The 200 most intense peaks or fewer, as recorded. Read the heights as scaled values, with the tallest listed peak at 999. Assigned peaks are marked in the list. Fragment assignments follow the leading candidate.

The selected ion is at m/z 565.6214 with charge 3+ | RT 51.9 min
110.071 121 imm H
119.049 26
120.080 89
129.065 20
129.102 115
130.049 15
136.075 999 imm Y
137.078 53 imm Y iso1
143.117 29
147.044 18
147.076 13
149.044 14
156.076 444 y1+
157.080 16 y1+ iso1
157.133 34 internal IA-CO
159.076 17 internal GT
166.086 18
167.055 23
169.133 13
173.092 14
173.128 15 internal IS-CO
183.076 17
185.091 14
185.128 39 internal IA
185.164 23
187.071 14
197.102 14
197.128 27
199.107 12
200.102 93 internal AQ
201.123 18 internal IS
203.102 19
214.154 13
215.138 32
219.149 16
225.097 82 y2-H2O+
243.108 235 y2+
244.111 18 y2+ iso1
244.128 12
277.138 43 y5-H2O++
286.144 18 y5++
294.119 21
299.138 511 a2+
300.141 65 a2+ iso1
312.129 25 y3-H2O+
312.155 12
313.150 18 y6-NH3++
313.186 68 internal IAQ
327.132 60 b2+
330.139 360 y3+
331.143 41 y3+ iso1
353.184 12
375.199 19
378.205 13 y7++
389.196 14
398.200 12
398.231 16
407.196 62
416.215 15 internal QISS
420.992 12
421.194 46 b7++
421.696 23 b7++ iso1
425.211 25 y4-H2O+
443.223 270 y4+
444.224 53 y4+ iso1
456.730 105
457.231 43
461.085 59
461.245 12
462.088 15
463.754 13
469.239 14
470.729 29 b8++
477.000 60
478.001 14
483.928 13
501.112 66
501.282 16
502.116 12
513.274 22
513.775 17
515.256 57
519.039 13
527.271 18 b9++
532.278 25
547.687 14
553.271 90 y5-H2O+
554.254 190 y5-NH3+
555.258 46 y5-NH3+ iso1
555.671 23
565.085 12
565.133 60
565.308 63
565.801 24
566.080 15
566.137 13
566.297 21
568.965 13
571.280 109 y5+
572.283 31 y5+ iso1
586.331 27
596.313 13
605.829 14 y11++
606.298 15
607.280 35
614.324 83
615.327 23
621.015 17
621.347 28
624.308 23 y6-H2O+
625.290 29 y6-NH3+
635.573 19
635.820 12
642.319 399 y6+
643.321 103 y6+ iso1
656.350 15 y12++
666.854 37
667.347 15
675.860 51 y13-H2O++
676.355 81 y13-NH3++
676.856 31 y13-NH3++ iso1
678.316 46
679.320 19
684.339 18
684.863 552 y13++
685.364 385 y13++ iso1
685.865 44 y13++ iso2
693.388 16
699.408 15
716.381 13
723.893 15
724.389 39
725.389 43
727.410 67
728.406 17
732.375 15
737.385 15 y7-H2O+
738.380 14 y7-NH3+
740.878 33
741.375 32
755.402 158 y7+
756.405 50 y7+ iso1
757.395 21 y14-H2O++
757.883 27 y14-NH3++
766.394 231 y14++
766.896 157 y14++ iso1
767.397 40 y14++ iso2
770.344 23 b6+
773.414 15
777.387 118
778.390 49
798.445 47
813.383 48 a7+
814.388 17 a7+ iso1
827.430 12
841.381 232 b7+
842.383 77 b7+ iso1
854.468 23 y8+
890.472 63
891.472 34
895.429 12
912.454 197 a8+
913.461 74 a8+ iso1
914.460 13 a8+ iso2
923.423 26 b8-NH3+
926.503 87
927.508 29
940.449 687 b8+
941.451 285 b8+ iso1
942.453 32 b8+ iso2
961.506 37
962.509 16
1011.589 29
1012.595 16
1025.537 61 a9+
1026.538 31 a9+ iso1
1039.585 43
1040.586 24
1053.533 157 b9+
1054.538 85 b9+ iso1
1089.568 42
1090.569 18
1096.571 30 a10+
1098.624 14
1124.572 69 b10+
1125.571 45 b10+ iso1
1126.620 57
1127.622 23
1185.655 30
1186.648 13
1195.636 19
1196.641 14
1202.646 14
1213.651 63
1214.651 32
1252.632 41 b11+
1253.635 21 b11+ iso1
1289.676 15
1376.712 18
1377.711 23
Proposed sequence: YYGTREAVIAQISSH (confidence 99%)
Modifications: none
Elemental formula: C75H115N21O24
Calculated monoisotopic mass: 1693.8424 Da
Precursor error: -0.0 ppm
Bond coverage: 13 of 14
Order not shown by the fragments: R5-E6

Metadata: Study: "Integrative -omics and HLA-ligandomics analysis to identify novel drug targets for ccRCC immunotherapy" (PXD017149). The material is from Homo sapiens. HLA ligandomics of clear cell renal cell carcinoma tumors, paired non-tumor kidney tissue and benign tissues was used to find tumor-exclusive HLA-presented peptides. These were intersected with ccRCC-enriched pathway genes from transcriptomics to propose immunotherapy targets. The sample: material: tumor tissue; clinical group: clear cell renal cell carcinoma; extract: HLA class II peptides (Tü39 and L243 immunoprecipitation). Take into account that no protease digestion was applied to these peptides. The peptide ions were fragmented by HCD; the mass spectrometer was LTQ Orbitrap.